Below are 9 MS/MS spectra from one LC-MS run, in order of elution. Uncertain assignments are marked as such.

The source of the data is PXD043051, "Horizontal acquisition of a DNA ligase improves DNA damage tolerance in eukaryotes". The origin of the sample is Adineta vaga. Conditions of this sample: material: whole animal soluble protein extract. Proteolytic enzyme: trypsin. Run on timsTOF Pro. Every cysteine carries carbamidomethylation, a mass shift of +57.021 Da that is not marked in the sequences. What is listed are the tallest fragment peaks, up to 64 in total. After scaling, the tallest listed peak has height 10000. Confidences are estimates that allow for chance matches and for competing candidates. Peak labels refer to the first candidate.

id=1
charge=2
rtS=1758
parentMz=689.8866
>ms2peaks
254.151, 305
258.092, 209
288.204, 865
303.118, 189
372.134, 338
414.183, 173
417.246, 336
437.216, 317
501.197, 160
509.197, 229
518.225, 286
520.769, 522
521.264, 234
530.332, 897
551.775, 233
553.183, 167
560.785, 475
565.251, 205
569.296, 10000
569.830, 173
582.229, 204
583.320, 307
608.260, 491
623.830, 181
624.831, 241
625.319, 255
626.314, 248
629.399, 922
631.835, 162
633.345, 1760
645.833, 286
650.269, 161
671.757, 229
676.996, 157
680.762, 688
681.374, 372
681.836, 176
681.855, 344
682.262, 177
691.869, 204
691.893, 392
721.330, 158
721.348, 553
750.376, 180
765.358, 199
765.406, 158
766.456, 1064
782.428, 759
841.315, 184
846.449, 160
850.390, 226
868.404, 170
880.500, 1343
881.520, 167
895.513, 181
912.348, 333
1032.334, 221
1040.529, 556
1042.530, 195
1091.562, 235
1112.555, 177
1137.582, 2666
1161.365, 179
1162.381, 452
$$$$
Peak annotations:
- y2 +IR, 288.204
- y3 +E, 417.246
- y4 +L, 530.332
- y5 +V, 629.399
- y6 +H, 766.456
- y7 +N, 880.500
- y8 +C, 1040.529
- y8++, 520.769
- y9 +P, 1137.582
- y9++, 569.296
- y10++ +K, 633.345
- b6, 750.376
- b9 +VLE, 1091.562
- y9-NH3++, 560.785
- y10-NH3++, 624.831
- precursor-NH3++, 681.374
- int(PC), 258.092
- int(PCN), 372.134
- int(PCNHV), 608.260
- int(PCNHVL), 721.348
Candidate: IKPCNHVLEIR - 0.99
Observed mass: 1377.759 Da

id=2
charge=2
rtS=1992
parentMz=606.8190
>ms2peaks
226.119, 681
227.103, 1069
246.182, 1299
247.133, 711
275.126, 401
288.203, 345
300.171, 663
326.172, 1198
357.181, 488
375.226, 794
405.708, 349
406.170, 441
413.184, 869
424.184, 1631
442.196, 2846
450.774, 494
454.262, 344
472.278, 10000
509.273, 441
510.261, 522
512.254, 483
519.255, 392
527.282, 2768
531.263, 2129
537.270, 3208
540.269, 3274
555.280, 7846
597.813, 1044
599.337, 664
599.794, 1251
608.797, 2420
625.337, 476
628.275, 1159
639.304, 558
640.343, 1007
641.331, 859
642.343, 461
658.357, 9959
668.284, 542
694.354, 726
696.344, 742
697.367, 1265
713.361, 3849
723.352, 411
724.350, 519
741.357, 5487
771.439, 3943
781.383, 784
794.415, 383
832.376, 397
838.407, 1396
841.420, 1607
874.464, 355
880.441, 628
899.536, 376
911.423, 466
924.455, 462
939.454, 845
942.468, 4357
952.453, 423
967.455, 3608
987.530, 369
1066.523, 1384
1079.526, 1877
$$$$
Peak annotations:
- y2 +VK, 246.182
- y3 +E, 375.226
- y4 +P, 472.278
- y5 +W, 658.357
- y6 +I, 771.439
- y7 +K, 899.536
- b4, 442.196
- b5 +I, 555.280
- b6 +W, 741.357
- b7 +P, 838.407
- b8 +E, 967.455
- b9 +V, 1066.523
- y5-H2O, 640.343
- y5-NH3, 641.331
- b4-H2O, 424.184
- b5-H2O, 537.270
- b6-H2O, 723.352
- a5, 527.282
- a6, 713.361
- a8, 939.454
- precursor-H2O++, 597.813
- int(PE), 227.103
- int(IW), 300.171
- int(PEV), 326.172
- int(WPE), 413.184
- int(WPEV), 512.254
Candidate: ES(-18.01)DKIWPEVK - 0.35 or ESD(-18.01)KIWPEVK - 0.25 or E(-18.01)SDKIWPEVK - 0.25
These differ only in where the modification sits.
Observed mass: 1211.623 Da

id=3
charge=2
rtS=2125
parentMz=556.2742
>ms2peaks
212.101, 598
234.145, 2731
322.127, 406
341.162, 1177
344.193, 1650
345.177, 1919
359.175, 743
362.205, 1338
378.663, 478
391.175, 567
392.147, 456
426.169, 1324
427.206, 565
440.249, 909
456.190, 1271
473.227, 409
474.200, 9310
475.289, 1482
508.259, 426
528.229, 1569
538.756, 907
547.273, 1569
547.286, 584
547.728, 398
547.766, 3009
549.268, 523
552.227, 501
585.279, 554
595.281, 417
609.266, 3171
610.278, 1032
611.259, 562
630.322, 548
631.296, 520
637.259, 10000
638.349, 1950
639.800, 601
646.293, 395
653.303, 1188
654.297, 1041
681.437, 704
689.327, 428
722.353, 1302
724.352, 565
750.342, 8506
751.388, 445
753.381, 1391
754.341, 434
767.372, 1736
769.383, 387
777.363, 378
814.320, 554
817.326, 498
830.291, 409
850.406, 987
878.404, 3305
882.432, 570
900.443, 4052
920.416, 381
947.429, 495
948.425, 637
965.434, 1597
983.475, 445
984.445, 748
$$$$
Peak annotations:
- y2 +SK, 234.145
- y3 +Q, 362.205
- y4 +L, 475.289
- y5 +Y, 638.349
- y6 +D, 753.381
- y7 +F, 900.443
- y8 +T(-18.01), 983.475
- b2 +QT(-18.01), 212.101
- b3 +F, 359.175
- b4 +D, 474.200
- b5 +Y, 637.259
- b6 +L, 750.342
- b7 +Q, 878.404
- b8 +S, 965.434
- y3-H2O, 344.193
- y3-NH3, 345.177
- y7-H2O, 882.432
- b3-H2O, 341.162
- b4-H2O, 456.190
- b8-H2O, 947.429
- b8-NH3, 948.425
- a5, 609.266
- a6, 722.353
- a7, 850.406
- precursor-H2O++, 547.273
- precursor-NH3++, 547.766
- int(FDY), 426.169
Candidate: QT(-18.01)FDYLQSK - 0.90
Observed mass: 1110.534 Da

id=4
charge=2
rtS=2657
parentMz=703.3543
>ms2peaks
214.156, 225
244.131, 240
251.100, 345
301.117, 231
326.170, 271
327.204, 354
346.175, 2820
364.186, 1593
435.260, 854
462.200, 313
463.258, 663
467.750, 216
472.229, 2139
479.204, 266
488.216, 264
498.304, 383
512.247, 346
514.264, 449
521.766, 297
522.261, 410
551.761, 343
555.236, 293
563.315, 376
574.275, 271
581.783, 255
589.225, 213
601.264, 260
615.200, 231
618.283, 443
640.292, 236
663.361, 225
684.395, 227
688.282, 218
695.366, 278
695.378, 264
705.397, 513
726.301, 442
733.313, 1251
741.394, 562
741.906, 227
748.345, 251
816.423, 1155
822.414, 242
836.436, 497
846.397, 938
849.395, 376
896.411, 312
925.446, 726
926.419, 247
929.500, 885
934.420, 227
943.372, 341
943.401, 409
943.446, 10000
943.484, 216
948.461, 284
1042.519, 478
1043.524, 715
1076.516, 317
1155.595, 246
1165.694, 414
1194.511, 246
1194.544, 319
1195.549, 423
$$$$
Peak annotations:
- y6, 618.283
- y7 +D, 733.313
- y8 +I, 846.397
- y9 +P, 943.446
- y9++, 472.229
- y10 +V, 1042.519
- y10++, 521.766
- y11 +I, 1155.595
- b2 +YS, 251.100
- b3 +I, 364.186
- b4 +V, 463.258
- y6-NH3, 601.264
- y9-H2O, 925.446
- y9-NH3, 926.419
- b3-H2O, 346.175
- a4, 435.260
- int(PID), 326.170
Candidate: YSIVPIDNDGNAK - 0.75
Observed mass: 1404.694 Da

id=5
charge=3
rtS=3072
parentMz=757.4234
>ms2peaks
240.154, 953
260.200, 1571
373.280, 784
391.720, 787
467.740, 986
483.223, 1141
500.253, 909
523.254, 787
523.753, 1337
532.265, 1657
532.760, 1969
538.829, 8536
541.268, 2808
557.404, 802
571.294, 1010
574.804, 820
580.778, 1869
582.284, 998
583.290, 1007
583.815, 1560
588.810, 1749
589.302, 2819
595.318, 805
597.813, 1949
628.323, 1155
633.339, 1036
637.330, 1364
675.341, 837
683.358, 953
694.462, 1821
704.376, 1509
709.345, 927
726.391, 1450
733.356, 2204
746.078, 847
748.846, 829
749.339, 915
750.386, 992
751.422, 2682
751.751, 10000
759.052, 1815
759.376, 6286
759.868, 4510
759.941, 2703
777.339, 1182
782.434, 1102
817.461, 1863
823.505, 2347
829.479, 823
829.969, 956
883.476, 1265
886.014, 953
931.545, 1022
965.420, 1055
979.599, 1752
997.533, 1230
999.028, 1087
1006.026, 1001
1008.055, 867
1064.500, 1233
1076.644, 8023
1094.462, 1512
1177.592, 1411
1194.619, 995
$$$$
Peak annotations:
- y2 +LK, 260.200
- y3 +I, 373.280
- y5 +LA, 557.404
- y6 +H, 694.462
- y7 +E, 823.505
- y9 +GV, 979.599
- y10 +P, 1076.644
- y10++, 538.829
- y15++, 829.479
- y16++ +I, 886.014
- b4, 500.253
- b6 +IH, 750.386
- b9++ +STE(+14.02), 541.268
- b10 +L, 1194.619
- b10++, 597.813
- b18++, 1006.026
- y18-NH3++, 999.028
- b4-NH3, 483.223
- b5-H2O, 595.318
- b6-NH3, 733.356
- b9-NH3, 1064.500
- b9-H2O++, 532.265
- b9-NH3++, 532.760
- b10-NH3, 1177.592
- b10-H2O++, 588.810
- b10-NH3++, 589.302
- b11-H2O++, 637.330
- b18-NH3++, 997.533
- precursor-H2O+++, 751.422
- precursor-NH3+++, 751.751
- int(PGVEHL), 633.339
Candidate: QKQDIHSTE(+14.02)LPGVEHLAILK - 0.85
Observed mass: 2269.248 Da

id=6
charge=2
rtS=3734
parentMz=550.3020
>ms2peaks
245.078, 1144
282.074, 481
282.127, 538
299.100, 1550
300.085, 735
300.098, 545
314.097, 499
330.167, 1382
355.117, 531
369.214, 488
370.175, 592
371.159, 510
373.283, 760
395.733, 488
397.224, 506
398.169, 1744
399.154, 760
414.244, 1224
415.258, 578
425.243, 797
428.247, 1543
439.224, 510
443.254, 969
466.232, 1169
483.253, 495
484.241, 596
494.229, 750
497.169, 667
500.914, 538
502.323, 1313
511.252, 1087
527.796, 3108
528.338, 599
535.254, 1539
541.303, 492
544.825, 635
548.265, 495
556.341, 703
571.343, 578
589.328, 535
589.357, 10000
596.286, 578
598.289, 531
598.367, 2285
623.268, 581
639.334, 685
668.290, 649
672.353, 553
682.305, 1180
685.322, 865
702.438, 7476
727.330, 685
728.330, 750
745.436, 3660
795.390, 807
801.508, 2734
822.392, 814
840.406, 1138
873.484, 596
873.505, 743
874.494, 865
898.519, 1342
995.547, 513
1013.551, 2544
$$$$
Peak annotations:
- y3 +LIK, 373.283
- y4 +E, 502.323
- y5 +S, 589.357
- y6 +L, 702.438
- y7 +V, 801.508
- y8 +D(-18.01), 898.519
- b3 +NSD(-18.01), 299.100
- b4 +V, 398.169
- b5 +L, 511.252
- b6 +S, 598.289
- b7 +E, 727.330
- b8 +L, 840.406
- y5-H2O, 571.343
- b3-NH3, 282.074
- b5-NH3, 494.229
- b8-H2O, 822.392
- a4, 370.175
- precursor-H2O++, 541.303
- int(LSE), 330.167
- int(LSEL), 443.254
Candidate: NSD(-18.01)VLSELIK - 0.80 or NS(-18.01)DVLSELIK - 0.10
These differ only in where the modification sits.
Observed mass: 1098.589 Da

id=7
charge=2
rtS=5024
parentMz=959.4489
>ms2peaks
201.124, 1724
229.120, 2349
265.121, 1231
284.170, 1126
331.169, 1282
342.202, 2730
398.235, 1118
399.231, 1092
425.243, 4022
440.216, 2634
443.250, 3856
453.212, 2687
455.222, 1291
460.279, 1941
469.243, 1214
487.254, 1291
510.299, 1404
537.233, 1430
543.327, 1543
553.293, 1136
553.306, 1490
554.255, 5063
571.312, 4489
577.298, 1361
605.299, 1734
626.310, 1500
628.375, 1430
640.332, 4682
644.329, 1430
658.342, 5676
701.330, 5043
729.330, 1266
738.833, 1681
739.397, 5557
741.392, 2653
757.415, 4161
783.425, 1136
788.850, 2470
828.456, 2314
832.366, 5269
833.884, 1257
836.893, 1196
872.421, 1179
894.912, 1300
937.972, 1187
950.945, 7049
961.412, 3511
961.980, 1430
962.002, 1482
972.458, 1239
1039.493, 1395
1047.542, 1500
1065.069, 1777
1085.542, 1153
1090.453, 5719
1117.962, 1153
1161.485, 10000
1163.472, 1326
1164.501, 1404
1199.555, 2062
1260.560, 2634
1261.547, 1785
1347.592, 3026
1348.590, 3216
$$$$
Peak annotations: -
Candidate: not identified
Observed mass: 1916.883 Da

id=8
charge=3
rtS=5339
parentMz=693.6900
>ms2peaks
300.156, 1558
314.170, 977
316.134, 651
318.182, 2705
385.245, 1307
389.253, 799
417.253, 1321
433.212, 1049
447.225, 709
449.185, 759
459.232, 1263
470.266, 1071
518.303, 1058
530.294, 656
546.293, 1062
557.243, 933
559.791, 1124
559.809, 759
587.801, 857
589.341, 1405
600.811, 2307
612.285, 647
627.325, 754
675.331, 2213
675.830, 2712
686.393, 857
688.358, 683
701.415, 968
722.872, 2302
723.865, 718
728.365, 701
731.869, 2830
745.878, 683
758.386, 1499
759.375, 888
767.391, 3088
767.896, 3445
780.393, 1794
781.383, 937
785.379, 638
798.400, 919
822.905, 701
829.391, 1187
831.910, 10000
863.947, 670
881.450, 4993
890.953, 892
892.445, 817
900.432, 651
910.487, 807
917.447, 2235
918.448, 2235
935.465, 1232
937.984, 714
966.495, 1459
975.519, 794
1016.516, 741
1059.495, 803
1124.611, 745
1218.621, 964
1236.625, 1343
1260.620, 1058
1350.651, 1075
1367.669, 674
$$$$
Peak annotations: -
Candidate: no reliable match
Observed mass: 2078.048 Da

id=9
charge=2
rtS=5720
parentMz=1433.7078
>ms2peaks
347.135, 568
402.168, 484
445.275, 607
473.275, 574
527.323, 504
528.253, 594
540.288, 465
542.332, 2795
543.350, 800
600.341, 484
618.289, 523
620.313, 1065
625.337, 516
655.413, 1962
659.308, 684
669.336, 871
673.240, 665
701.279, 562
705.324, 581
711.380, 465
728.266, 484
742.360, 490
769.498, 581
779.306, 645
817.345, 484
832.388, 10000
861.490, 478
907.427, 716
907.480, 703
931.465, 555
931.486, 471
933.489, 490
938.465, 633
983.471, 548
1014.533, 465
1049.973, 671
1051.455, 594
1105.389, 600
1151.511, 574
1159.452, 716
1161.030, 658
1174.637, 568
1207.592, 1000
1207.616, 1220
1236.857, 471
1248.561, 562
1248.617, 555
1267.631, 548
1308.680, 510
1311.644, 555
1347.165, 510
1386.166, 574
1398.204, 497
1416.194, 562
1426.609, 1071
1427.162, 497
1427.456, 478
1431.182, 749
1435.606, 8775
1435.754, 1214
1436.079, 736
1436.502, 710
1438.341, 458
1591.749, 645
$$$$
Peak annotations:
- y5, 445.275
- y6 +P, 542.332
- y7 +L, 655.413
- b5, 528.253
- b7 +VD, 742.360
Candidate: GLYHGVDNFANEASFMGMVGLLPGLAGK selected as M+1 - 0.45 or GLYHGVDNFAN(+0.98)EASFMGMVGLLPGLAGK - 0.05 or GLYHGVDN(+0.98)FANEASFMGMVGLLPGLAGK - 0.05
The 1 Da shift has two readings: isotope or deamidation.
Observed mass: 2865.401 Da (M+1 peak)